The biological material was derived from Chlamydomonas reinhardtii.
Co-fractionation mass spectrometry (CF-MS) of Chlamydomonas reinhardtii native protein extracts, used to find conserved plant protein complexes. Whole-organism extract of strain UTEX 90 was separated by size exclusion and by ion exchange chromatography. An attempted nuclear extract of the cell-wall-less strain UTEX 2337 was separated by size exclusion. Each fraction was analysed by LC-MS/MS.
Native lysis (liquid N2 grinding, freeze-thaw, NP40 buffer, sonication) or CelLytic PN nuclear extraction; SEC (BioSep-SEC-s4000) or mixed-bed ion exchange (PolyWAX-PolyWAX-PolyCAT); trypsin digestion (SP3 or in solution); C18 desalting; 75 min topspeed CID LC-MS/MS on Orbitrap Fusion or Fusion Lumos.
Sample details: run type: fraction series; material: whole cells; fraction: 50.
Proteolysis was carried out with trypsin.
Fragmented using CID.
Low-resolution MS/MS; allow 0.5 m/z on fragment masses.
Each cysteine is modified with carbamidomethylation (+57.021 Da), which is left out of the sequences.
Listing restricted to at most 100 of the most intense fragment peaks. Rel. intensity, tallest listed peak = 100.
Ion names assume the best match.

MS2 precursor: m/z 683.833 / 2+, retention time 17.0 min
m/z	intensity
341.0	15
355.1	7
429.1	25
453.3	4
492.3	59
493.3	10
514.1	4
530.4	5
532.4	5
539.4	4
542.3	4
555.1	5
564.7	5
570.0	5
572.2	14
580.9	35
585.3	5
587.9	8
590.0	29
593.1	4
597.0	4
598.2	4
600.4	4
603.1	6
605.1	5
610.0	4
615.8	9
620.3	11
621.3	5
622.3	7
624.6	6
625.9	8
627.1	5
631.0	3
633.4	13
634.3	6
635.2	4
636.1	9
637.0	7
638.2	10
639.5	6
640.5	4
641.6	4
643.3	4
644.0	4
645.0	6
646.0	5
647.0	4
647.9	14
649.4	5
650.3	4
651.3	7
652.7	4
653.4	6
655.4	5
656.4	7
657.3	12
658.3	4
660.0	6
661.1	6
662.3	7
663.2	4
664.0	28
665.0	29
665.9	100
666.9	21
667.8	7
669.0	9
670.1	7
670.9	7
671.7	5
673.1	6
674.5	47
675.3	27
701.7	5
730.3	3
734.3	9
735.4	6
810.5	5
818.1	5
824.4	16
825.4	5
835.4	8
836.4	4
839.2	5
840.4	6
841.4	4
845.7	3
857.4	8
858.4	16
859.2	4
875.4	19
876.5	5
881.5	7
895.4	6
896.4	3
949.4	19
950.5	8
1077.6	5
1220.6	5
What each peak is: 492.3: y4, 493.3: y4 iso1, 580.9: y10-H2O^2+, 590.0: y10^2+, 620.3: y5, 621.3: y5 iso1, 633.4: y11^2+ or b6, 674.5: prec-H2O^2+, 730.3: b7-NH3, 734.3: y6, 735.4: y6 iso1, 835.4: y7, 836.4: y7 iso1, 857.4: b8-H2O, 858.4: b8-NH3, 875.4: b8, 876.5: b8 iso1, 949.4: y8, 950.5: y8 iso1, 1077.6: y9, 1220.6: b11
Call: TSTQNTNQPFTK [confident]
PTMs: none
Matched intensity: 33%
Backbone bonds with an ion: 8 of 11
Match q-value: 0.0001
From protein: ATP-dependent Clp protease proteolytic subunit (clpP, P42380)
Residues: 248-259
Species: Chlamydomonas reinhardtii
Precursor neutral mass: 1365.651 Da
Stretches of unproven order: T1-S2, P9-T11